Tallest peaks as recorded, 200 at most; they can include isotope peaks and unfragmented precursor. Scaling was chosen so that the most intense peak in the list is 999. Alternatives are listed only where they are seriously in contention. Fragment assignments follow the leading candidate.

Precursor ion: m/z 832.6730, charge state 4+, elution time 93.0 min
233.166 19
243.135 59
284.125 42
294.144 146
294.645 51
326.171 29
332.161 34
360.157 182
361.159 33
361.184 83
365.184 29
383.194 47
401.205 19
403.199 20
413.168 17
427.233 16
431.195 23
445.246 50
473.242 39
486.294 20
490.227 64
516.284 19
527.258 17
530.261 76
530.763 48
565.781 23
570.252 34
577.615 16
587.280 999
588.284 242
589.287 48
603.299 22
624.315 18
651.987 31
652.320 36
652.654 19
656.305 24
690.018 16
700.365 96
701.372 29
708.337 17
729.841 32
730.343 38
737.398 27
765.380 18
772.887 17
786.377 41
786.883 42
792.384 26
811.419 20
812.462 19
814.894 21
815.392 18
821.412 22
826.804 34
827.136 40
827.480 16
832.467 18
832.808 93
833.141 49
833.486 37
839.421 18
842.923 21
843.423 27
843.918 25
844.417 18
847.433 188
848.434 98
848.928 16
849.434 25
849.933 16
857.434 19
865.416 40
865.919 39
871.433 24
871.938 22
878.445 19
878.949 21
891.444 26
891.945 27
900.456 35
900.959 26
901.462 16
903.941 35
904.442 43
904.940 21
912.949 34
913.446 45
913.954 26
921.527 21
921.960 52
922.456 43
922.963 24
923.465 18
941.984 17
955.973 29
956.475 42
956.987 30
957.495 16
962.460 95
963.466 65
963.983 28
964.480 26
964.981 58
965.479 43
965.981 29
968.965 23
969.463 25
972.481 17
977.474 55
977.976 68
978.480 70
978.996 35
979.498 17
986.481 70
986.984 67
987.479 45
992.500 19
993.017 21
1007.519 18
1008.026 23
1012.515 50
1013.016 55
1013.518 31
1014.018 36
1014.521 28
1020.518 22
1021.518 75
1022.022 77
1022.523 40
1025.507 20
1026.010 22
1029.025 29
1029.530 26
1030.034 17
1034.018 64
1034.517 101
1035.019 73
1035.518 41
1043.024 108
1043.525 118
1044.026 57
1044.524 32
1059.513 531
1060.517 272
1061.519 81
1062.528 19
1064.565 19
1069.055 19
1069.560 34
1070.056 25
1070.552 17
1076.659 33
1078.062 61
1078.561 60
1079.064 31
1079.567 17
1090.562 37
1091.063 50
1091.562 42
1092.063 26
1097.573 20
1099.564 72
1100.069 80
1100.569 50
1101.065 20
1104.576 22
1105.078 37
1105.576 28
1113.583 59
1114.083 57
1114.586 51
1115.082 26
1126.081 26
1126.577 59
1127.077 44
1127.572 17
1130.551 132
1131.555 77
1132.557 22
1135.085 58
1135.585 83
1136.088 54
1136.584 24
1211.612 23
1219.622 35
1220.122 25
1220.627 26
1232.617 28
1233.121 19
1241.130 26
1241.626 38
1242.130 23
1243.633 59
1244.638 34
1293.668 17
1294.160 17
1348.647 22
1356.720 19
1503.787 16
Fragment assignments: 361.184 [y3 +ADR]; 490.227 [y4 +E]; 587.280 [y5 +P]; 294.144 [y5^2]; 700.365 [y6 +I]; 847.433 [y7 +F]; 962.460 [y8 +D]; 1059.513 [y9 +P]; 530.261 [y9^2]; 1130.551 [y10 +A]; 565.781 [y10^2]; 1243.633 [y11 +I]; 1356.720 [y12 +L]; 1503.787 [y13 +F]; 941.984 [y16^2 +LHE]; 243.135 [b2 +EL]; 401.205 [b4 +TG]; 1348.647 [b12]; 912.949 [b16^2]; 986.481 [b17^2 +F]; 1043.024 [b18^2 +L]; 1099.564 [b19^2 +I]; 1135.085 [b20^2 +A]; 1241.130 [b22^2 +PD]; 570.252 [y5-17]; 326.171 [b3-18]; 383.194 [b4-18]; 839.421 [b8-17]; 903.941 [b16-18^2]; 904.442 [b16-17^2]; 977.474 [b17-18^2]; 1034.018 [b18-18^2]; 1034.517 [b18-17^2]; 1090.562 [b19-18^2]; 1126.081 [b20-18^2]; 1126.577 [b20-17^2]; 1232.617 [b22-17^2]; 284.125 [int APD]; 360.157 [int PDF]; 413.168 [int PEAD]; 431.195 [int APDF]; 473.242 [int PDFI]; 624.315 [int PLHEF]; 737.398 [int PLHEFL]; 294.645 [y5^2 13C]; 361.159 [int PDF 13C]; 530.763 [y9^2 13C]; 588.284 [y5 13C]; 589.287 [y5 13C2]; 701.372 [y6 13C]; 848.434 [y7 13C]; 849.434 [y7 13C2]; 904.940 [b16-17^2 13C]; 913.446 [b16^2 13C]; 913.954 [b16^2 13C2]; 963.466 [y8 13C]; 977.976 [b17-18^2 13C]; 978.480 [b17-18^2 13C2]; 986.984 [b17^2 13C]; 987.479 [b17^2 13C2]; 1035.019 [b18-17^2 13C]; 1035.518 [b18-17^2 13C2]; 1043.525 [b18^2 13C]; 1044.026 [b18^2 13C2]; 1044.524 [b18^2 13C3]; 1060.517 [y9 13C]; 1061.519 [y9 13C2]; 1062.528 [y9 13C3]; 1091.063 [b19-18^2 13C]; 1091.562 [b19-18^2 13C2]; 1092.063 [b19-18^2 13C3]; 1100.069 [b19^2 13C]; 1100.569 [b19^2 13C2]; 1101.065 [b19^2 13C3]; 1127.077 [b20-17^2 13C]; 1127.572 [b20-17^2 13C2]; 1131.555 [y10 13C]; 1132.557 [y10 13C2]; 1135.585 [b20^2 13C]; 1136.088 [b20^2 13C2]; 1136.584 [b20^2 13C3]; 1233.121 [b22-17^2 13C]; 1241.626 [b22^2 13C]; 1242.130 [b22^2 13C2]; 1244.638 [y11 13C]
Proposed peptide: ELTGLGNK[Carbamyl]MHSHPLHEFLIAPDFIPEADR
Probability correct: 80%
Other possibilities: anything else 20%

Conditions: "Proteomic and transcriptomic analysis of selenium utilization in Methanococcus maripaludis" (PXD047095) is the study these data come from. The biological material was derived from Methanococcus maripaludis. Sample conditions: strain: JJ (DSM 2067); genome: CP026606; material: cells; medium: McSe medium. Enzymatic digestion was performed using trypsin. The fragmentation method was HCD, and the measurements were made on Q Exactive.